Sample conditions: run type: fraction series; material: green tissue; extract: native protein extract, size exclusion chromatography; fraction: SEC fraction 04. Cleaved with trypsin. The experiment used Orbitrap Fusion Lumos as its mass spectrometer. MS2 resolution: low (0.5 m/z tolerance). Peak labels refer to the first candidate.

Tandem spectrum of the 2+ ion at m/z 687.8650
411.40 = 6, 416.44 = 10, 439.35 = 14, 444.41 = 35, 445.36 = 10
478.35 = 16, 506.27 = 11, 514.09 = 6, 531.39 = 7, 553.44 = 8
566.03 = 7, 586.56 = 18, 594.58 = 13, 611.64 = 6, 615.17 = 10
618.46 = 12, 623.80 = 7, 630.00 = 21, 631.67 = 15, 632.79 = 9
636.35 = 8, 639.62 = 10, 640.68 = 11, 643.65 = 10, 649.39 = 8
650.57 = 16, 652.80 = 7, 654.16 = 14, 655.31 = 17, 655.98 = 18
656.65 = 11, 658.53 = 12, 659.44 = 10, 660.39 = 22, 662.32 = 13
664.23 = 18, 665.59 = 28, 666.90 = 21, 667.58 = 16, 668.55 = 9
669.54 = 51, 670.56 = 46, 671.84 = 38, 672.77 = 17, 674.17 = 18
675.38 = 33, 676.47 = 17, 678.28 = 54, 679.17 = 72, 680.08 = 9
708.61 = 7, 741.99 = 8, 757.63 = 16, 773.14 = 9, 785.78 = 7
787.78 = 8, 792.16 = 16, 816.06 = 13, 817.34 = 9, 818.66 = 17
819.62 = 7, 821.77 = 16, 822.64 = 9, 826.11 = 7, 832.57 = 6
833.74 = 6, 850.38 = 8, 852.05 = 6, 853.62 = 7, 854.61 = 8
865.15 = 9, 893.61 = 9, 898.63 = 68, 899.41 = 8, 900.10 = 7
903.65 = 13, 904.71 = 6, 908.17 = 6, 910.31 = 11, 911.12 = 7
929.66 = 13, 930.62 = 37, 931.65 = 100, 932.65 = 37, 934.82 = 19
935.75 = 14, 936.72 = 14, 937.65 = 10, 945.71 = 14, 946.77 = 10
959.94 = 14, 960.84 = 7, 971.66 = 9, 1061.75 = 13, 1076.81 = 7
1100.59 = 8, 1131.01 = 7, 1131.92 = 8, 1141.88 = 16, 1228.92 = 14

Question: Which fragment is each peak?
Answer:
| m/z | ion |
|---|---|
| 444.41 | y4 |
| 670.56 | y6 +LL |
| 757.63 | y7 +S |
| 416.44 | b4 |
| 618.46 | b6 +SD |
| 931.65 | b9 +SLL |
| 854.61 | y8-H2O |
| 679.17 | parent-H2O++ |
| 445.36 | y4 13C |
| 932.65 | b9 13C |

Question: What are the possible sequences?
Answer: {"SRGDSDSLLPLSK": 0.95}

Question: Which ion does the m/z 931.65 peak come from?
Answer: Peak at m/z 931.65, assigned b9: the first 9 residues (SRGDSDSLL), charge 1+.

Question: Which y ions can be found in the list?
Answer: y4, y6 and y7.

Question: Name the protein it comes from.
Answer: Uncharacterized protein (SELMODRAFT_64160, D8RJA4), residues 271 to 283.